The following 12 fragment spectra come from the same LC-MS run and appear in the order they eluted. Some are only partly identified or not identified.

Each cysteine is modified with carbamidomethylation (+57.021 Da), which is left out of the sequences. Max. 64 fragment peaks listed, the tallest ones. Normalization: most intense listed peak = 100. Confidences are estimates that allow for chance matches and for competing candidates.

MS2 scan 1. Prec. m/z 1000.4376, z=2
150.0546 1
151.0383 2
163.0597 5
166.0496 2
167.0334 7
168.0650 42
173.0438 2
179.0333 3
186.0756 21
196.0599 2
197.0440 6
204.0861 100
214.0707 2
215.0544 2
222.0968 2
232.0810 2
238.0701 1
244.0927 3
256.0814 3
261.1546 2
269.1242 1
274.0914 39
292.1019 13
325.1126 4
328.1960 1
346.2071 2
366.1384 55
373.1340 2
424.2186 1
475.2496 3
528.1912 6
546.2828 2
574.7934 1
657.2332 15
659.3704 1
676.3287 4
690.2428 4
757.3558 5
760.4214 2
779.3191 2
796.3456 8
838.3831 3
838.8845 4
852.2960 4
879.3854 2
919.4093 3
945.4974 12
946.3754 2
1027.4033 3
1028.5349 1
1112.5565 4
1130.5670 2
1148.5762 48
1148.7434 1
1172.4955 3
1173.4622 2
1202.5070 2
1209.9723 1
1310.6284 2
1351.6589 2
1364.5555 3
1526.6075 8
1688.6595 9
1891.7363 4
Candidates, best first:
1. NATLAEQAK plus an N-glycan near 1054 Da; its composition is open	90%
Ions assigned:
| m/z | ion |
|---|---|
| 204.09 | HexNAc |
| 366.14 | HexHexNAc |
| 1148.58 | Y1 |
| 168.07 | HexNAc-2H2O |
| 186.08 | HexNAc-H2O |
| 945.50 | Y0 |
| 528.19 | Hex2HexNAc |
| 757.36 | Y3^2+ |
| 676.33 | Y2^2+ |
| 838.88 | Y4^2+ iso1 |
| 838.38 | Y4^2+ |
| 919.41 | Y5^2+ |
| 475.25 | y4 |
| 546.28 | y5 |
| 760.42 | y7 |
| 346.21 | y3 |
| 1351.66 | Y2 |
| 659.37 | y6 |
| 574.79 | Y1^2+ |
| 269.12 | b3-H2O |
| 328.20 | y3-H2O |

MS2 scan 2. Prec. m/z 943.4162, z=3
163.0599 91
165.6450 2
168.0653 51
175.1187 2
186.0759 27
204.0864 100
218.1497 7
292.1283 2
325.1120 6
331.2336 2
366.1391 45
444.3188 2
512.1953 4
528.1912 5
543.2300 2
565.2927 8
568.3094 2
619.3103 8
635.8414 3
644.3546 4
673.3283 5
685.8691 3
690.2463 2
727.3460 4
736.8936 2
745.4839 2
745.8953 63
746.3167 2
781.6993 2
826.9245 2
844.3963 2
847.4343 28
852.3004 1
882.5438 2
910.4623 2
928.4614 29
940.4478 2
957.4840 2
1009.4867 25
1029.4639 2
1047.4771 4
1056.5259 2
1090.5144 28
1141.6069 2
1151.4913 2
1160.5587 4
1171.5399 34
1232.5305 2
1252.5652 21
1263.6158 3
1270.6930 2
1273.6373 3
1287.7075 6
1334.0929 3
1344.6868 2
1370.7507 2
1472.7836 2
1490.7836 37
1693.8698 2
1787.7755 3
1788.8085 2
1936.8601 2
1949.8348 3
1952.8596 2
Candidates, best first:
1. YQNHSTIIIAK carrying about 1541 Da of N-glycan of unsettled composition	90%
Ions assigned:
| m/z | ion |
|---|---|
| 204.09 | HexNAc |
| 745.90 | Y1^2+ |
| 168.07 | HexNAc-2H2O |
| 366.14 | HexHexNAc |
| 1490.78 | Y1 |
| 928.46 | Y3^2+ |
| 847.43 | Y2^2+ |
| 1090.51 | Y5^2+ |
| 186.08 | HexNAc-H2O |
| 1009.49 | Y4^2+ |
| 619.31 | Y3^3+ |
| 565.29 | Y2^3+ |
| 218.15 | y2 |
| 1287.71 | Y0 |
| 528.19 | Hex2HexNAc |
| 673.33 | Y4^3+ |
| 644.35 | Y0^2+ |
| 727.35 | Y5^3+ |
| 331.23 | y3 |
| 745.48 | y7 |
| 940.45 | b8-NH3 |
| 1693.87 | Y2 |
| 844.40 | b7 |
| 444.32 | y4 |
| 543.23 | b4 |
| 882.54 | y8 |
| 957.48 | b8 |
| 1141.61 | b10 |
| 292.13 | b2 |

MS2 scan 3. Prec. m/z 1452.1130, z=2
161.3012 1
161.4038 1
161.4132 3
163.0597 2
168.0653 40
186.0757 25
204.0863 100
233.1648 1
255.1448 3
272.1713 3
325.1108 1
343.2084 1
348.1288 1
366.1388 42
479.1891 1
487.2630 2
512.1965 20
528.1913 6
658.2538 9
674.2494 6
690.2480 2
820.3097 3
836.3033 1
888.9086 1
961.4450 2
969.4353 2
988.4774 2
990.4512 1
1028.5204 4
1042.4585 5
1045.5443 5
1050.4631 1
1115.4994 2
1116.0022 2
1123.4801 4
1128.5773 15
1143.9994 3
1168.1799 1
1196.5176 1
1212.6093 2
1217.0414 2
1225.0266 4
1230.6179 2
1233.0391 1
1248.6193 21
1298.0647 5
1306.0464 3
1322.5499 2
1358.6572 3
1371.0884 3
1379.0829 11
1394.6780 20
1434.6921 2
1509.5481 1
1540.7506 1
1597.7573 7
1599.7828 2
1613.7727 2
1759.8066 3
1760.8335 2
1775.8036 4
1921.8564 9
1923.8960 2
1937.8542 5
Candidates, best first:
1. FLPSNGSAPR plus an N-glycan near 1858 Da; its composition is open	90%
Ions assigned:
| m/z | ion |
|---|---|
| 204.09 | HexNAc |
| 366.14 | HexHexNAc |
| 168.07 | HexNAc-2H2O |
| 186.08 | HexNAc-H2O |
| 1248.62 | Y1 |
| 1394.68 | Y1+Fuc |
| 512.20 | HexHexNAcFuc |
| 1597.76 | Y2+Fuc |
| 528.19 | Hex2HexNAc |
| 1937.85 | Y5 |
| 1045.54 | Y0 |
| 1775.80 | Y4 |
| 272.17 | y2 |
| 255.14 | y2-NH3 |
| 1613.77 | Y3 |
| 969.44 | Y5^2+ |
| 487.26 | y5 |
| 233.16 | a2 |
| 343.21 | y3 |

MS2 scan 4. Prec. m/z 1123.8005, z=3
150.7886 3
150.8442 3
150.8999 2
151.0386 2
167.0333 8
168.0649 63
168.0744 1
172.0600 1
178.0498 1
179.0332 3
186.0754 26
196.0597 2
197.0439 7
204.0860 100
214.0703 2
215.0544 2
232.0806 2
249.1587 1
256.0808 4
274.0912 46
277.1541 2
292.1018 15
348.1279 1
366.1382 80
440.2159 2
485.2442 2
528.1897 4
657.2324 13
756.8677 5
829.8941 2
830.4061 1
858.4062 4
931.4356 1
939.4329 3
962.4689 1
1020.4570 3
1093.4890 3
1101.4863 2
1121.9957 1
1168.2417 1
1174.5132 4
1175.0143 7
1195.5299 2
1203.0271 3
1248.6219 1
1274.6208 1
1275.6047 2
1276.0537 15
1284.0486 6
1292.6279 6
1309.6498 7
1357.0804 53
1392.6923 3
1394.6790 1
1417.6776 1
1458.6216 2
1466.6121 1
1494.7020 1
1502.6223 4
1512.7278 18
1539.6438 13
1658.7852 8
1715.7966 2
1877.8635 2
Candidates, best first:
1. YLYLASN[Glycan:HexNAc4Hex5Fuc1NeuAc1]HSNK	90%
Calculated mass: 3368.3812 Da
Ions assigned:
| m/z | ion |
|---|---|
| 204.09 | HexNAc |
| 366.14 | HexHexNAc |
| 168.06 | HexNAc-2H2O |
| 274.09 | NeuAc-H2O |
| 186.08 | HexNAc-H2O |
| 1512.73 | Y1 |
| 292.10 | NeuAc |
| 657.23 | HexHexNAcNeuAc |
| 1658.79 | Y1+Fuc |
| 1309.65 | Y0 |
| 756.87 | Y1^2+ |
| 528.19 | Hex2HexNAc |
| 858.41 | Y2^2+ |
| 939.43 | Y3^2+ |
| 1020.46 | Y4^2+ |
| 1715.80 | Y2 |
| 485.24 | y4 |
| 440.22 | b3 |
| 1877.86 | Y3 |
| 829.89 | Y1+Fuc^2+ |
| 277.15 | b2 |
| 1101.49 | Y5^2+ |
| 931.44 | Y2+Fuc^2+ |
| 249.16 | a2 |
| 962.47 | b8 |

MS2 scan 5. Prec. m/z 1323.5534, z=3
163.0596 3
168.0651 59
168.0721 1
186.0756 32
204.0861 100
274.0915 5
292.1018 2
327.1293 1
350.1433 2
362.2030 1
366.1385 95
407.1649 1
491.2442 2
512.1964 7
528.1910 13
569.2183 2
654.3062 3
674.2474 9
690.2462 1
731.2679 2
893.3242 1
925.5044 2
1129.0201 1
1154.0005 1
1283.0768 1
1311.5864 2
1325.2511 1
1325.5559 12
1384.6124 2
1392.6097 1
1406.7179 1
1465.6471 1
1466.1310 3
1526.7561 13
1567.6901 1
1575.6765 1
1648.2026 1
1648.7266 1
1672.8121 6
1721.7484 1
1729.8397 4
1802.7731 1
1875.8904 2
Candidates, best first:
1. IVNETLYENTK, glycosylated (about 2645 Da of glycan, composition uncertain)	90%
Ions assigned:
| m/z | ion |
|---|---|
| 204.09 | HexNAc |
| 366.14 | HexHexNAc |
| 168.07 | HexNAc-2H2O |
| 186.08 | HexNAc-H2O |
| 528.19 | Hex2HexNAc |
| 1526.76 | Y1 |
| 512.20 | HexHexNAcFuc |
| 1672.81 | Y1+Fuc |
| 1729.84 | Y2 |
| 654.31 | y5 |
| 1875.89 | Y2+Fuc |
| 491.24 | y4 |
| 362.20 | y3 |

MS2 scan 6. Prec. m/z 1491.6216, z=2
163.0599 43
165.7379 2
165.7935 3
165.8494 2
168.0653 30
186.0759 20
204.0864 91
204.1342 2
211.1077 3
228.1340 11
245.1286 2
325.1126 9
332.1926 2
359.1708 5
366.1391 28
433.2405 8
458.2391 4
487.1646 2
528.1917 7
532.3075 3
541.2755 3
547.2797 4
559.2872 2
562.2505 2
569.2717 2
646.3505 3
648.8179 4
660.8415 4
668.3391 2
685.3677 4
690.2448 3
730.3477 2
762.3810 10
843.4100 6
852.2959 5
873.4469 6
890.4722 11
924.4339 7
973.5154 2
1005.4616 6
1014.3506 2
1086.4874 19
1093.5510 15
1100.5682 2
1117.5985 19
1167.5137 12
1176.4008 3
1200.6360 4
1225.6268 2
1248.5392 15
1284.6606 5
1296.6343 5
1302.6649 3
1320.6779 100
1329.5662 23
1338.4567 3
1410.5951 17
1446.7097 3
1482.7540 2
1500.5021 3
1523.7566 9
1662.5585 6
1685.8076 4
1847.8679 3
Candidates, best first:
1. VQPFN[Glycan:HexNAc2Hex9]VTQGK	90%
Calculated mass: 2981.2269 Da
Ions assigned:
| m/z | ion |
|---|---|
| 1320.68 | Y1 |
| 204.09 | HexNAc |
| 168.07 | HexNAc-2H2O |
| 366.14 | HexHexNAc |
| 186.08 | HexNAc-H2O |
| 1117.60 | Y0 |
| 228.13 | b2 |
| 890.47 | y8 |
| 762.38 | Y2^2+ |
| 1523.76 | Y2 |
| 433.24 | y4 |
| 528.19 | Hex2HexNAc |
| 924.43 | Y4^2+ |
| 843.41 | Y3^2+ |
| 873.45 | y8-NH3 |
| 1005.46 | Y5^2+ |
| 359.17 | internal-PFN |
| 1685.81 | Y3 |
| 458.24 | internal-PFNV |
| 660.84 | Y1^2+ |
| 685.37 | b6 |
| 211.11 | b2-NH3 |
| 532.31 | y5 |
| 646.35 | y6 |
| 1847.87 | Y4 |
| 204.13 | y2 |
| 569.27 | b5-NH3 |
| 332.19 | y3 |
| 668.34 | b6-NH3 |
| 559.29 | internal-PFNVT |
| 245.13 | internal-PF |

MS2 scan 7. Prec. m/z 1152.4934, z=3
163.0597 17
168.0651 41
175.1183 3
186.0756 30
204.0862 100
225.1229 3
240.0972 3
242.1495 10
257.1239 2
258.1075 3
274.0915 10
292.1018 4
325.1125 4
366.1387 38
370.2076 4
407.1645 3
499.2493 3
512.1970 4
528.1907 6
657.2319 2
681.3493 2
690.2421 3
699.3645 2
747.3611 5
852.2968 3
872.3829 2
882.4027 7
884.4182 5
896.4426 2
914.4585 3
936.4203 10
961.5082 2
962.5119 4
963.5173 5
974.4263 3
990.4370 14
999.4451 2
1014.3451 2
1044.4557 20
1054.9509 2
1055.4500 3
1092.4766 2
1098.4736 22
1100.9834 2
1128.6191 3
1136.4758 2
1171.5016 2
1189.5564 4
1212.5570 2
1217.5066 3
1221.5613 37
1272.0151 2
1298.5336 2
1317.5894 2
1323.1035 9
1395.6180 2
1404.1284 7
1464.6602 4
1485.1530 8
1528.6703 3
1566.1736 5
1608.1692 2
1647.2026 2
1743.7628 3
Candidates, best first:
1. IQQESLGSAPLM[Oxidation]GDDHPNASR with an N-glycan of about 1216 Da, composition not settled	90%
Ions assigned:
| m/z | ion |
|---|---|
| 204.09 | HexNAc |
| 168.07 | HexNAc-2H2O |
| 366.14 | HexHexNAc |
| 1221.56 | Y1^2+ |
| 186.08 | HexNAc-H2O |
| 1044.46 | Y5^3+ |
| 990.44 | y19-H2O^2+ |
| 936.42 | Y3^3+ |
| 242.15 | b2 |
| 1323.10 | Y2^2+ |
| 1485.15 | Y4^2+ |
| 882.40 | Y2^3+ |
| 1404.13 | Y3^2+ |
| 528.19 | Hex2HexNAc |
| 1566.17 | Y5^2+ |
| 370.21 | b3 |
| 258.11 | internal-QE |
| 225.12 | b2-NH3 |
| 914.46 | b9 |
| 499.25 | b4 |
| 240.10 | internal-QE-H2O |
| 175.12 | y1 |
| 257.12 | internal-QQ |
| 699.36 | b6 |
| 896.44 | b9-H2O |
| 999.45 | y19^2+ |

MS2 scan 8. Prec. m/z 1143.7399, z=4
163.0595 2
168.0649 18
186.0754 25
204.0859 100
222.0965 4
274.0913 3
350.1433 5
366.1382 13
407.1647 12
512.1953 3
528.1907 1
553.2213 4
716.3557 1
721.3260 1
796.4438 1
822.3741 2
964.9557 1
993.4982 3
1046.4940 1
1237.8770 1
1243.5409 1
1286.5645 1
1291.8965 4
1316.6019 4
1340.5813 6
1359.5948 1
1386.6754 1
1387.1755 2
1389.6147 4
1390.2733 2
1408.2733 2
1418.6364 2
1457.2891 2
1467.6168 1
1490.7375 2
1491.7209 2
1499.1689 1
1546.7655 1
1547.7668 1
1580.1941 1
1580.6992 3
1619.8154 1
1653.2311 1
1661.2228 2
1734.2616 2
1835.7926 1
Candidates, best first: no confident match

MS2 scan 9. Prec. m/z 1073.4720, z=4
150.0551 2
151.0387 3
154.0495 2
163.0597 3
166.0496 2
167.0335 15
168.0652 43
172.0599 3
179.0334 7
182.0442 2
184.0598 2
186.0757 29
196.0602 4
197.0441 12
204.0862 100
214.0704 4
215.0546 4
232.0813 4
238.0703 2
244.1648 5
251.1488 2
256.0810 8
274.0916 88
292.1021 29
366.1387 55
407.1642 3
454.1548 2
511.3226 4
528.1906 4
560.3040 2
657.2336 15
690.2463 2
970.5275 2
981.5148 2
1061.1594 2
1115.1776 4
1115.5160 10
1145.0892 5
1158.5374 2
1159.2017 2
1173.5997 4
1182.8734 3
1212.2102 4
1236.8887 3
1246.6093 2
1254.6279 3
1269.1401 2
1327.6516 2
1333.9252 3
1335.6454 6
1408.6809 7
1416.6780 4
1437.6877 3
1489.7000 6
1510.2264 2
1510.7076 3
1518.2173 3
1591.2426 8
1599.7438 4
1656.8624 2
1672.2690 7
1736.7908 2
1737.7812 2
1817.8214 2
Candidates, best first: unknown

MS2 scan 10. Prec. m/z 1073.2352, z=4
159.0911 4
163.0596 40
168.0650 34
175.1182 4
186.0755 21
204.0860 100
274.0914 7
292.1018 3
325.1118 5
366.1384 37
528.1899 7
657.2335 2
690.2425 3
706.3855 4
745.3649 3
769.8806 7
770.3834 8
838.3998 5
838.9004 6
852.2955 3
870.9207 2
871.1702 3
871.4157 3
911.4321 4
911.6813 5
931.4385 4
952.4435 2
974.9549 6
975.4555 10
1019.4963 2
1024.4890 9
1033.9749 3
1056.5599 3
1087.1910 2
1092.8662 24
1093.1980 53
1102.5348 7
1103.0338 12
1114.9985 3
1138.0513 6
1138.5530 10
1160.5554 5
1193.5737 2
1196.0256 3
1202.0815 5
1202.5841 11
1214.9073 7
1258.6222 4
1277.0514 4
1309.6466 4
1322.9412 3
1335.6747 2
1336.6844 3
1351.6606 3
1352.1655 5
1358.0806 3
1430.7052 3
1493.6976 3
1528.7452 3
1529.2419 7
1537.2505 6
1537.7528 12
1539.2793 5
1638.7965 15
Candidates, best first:
1. VNGTWLQAGVVSWGEGCAQPNRPGIYTR plus an N-glycan near 1216 Da; its composition is open	90%
Ions assigned:
| m/z | ion |
|---|---|
| 204.09 | HexNAc |
| 1093.20 | Y1^3+ iso1 |
| 366.14 | HexHexNAc |
| 168.07 | HexNAc-2H2O |
| 1092.87 | Y1^3+ |
| 186.08 | HexNAc-H2O |
| 1638.80 | Y1^2+ |
| 1537.75 | Y0^2+ iso1 |
| 1103.03 | y20^2+ iso1 |
| 1202.58 | y22^2+ iso1 |
| 1138.55 | y21^2+ iso1 |
| 975.46 | y17^2+ iso1 |
| 1024.49 | y18^2+ |
| 1102.53 | y20^2+ |
| 528.19 | Hex2HexNAc |
| 974.95 | y17^2+ |
| 838.90 | y15^2+ iso1 |
| 1138.05 | y21^2+ |
| 1537.25 | Y0^2+ |
| 1202.08 | y22^2+ |
| 838.40 | y15^2+ |
| 1352.17 | y24^2+ iso1 |
| 1160.56 | Y2^3+ |
| 1258.62 | y23^2+ |
| 175.12 | y1 |
| 706.39 | y6 |
| 159.09 | immonium W |
| 931.44 | y16^2+ |
| 1430.71 | y26^2+ |
| 1056.56 | y9-NH3 |
| 1351.66 | y24^2+ |
| 745.36 | y13^2+ |
| 1193.57 | y22-NH3^2+ |

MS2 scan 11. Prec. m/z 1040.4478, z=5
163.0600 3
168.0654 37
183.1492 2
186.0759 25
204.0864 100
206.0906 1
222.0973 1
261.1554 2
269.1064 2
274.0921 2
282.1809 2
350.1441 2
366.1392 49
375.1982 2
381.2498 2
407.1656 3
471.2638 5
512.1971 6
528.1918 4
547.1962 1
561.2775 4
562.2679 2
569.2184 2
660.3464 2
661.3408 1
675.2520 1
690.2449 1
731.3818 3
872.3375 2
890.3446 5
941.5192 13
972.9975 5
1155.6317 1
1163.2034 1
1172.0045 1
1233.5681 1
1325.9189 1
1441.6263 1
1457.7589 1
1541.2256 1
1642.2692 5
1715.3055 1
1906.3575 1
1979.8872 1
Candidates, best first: unidentified

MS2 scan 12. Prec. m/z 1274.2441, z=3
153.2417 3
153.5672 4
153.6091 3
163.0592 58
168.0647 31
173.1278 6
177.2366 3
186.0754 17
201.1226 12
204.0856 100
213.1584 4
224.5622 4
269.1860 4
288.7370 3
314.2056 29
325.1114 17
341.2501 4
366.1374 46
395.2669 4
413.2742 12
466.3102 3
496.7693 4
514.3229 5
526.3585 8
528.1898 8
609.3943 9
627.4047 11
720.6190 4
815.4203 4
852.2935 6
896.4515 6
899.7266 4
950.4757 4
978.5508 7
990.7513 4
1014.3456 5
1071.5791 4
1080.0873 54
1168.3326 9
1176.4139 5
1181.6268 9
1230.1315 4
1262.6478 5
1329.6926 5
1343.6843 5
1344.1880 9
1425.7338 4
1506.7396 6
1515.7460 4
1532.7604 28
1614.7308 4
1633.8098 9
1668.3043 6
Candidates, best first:
1. SLLVLTPAGLTQMLN[Glycan:HexNAc2Hex9]QTR	90%
Calculated mass: 3819.7215 Da
Ions assigned:
| m/z | ion |
|---|---|
| 204.09 | HexNAc |
| 1080.09 | Y1^2+ |
| 366.14 | HexHexNAc |
| 168.06 | HexNAc-2H2O |
| 314.21 | b3 |
| 186.08 | HexNAc-H2O |
| 413.27 | b4 |
| 201.12 | b2 |
| 627.40 | b6 |
| 1344.19 | Y4^2+ iso1 |
| 1181.63 | Y2^2+ |
| 609.39 | b6-H2O |
| 528.19 | Hex2HexNAc |
| 526.36 | b5 |
| 978.55 | Y0^2+ |
| 173.13 | a2 |
| 1262.65 | Y3^2+ |
| 1329.69 | y12 |
| 1343.68 | Y4^2+ |
| 395.27 | b4-H2O |
| 213.16 | internal-LV |

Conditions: Tissue samples come in paired C and N pieces from nine donors (G2–G10), possibly cancer and adjacent normal tissue. Plasma and RB samples were processed in triplicate with additional pretreatment variants (SMSC, RPR). Protein digestion was performed with trypsin. Ions fragmented via HCD.